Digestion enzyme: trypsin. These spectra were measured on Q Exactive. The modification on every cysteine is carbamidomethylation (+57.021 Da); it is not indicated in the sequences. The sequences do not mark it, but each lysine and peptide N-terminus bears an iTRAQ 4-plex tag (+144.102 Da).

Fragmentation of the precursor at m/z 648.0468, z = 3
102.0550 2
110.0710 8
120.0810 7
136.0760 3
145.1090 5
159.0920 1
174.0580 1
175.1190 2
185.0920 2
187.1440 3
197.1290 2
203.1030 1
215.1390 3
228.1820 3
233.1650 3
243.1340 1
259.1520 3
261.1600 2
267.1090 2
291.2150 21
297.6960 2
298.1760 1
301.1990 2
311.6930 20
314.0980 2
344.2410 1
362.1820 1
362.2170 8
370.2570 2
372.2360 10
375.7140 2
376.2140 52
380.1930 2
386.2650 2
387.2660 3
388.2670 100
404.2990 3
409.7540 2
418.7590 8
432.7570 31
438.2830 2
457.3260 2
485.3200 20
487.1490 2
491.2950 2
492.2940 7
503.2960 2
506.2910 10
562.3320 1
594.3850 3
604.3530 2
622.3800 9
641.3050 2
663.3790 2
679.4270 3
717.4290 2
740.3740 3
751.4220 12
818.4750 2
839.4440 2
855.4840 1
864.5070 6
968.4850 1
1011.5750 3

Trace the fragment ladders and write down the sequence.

The precursor, m/z 648.0468 with charge state 3+, has neutral mass 1941.119 Da.

Start at 19.018 (water plus a proton) and follow the y series from the C-terminus:
y1 291.2150: +272.1972 = K(+144.10)
y2 388.2670: +97.0520 = P
y3 503.2960: +115.0290 = D
y5 717.4290: +214.1330 = perhaps L/I + T (order unknown)
y6 818.4750: +101.0460 = T
Last y -> MH+ (whole peptide): 1123.65 = a gap of unknown composition

The b series is read from the N-terminus and starts from a proton (1.007):
b1 259.1520: +258.1447 = N with the terminal +144.10
b2 372.2360: +113.0840 = L/I
b3 485.3200: +113.0840 = L/I
b4 622.3800: +137.0600 = H
b5 751.4220: +129.0420 = E
b6 864.5070: +113.0850 = L/I
b7 1011.5750: +147.0680 = F

Across the two ladders, b 1011.5750 to the complement of y 818.4750: 113.08 = L/I

What the steps support is NLLHELFLT<gap 214.1330>DPK; they leave the rest open. I and L are not distinguished.

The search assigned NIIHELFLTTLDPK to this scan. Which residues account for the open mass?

Gap 214.1330 -> TL (214.132)
Its calculated mass is 1941.118 Da, and the precursor gives 1941.119.

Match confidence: 99%
Matched peaks:
388.2670 → y2
376.2140 → b5(2+)
432.7570 → b6(2+)
291.2150 → y1
311.6930 → b4(2+)
485.3200 → b3
751.4220 → b5
506.2910 → b7(2+)
372.2360 → b2
622.3800 → b4
110.0710 → imm(H)
120.0810 → imm(F)
864.5070 → b6
145.1090 → whole tag
259.1520 → b1
233.1650 → int LF-CO
594.3850 → a4
215.1390 → int LT
187.1440 → int LT-CO
1011.5750 → b7
102.0550 → imm(E)
370.2570 → y2-H2O
457.3260 → a3
818.4750 → y6
604.3530 → b9-H2O(2+)
185.0920 → int TT-H2O
267.1090 → int HE
261.1600 → int LF
380.1930 → int IHE
197.1290 → int LT-H2O
503.2960 → y3
717.4290 → y5
344.2410 → a2
203.1030 → int TT
362.1820 → int IHE-H2O
243.1340 → int EL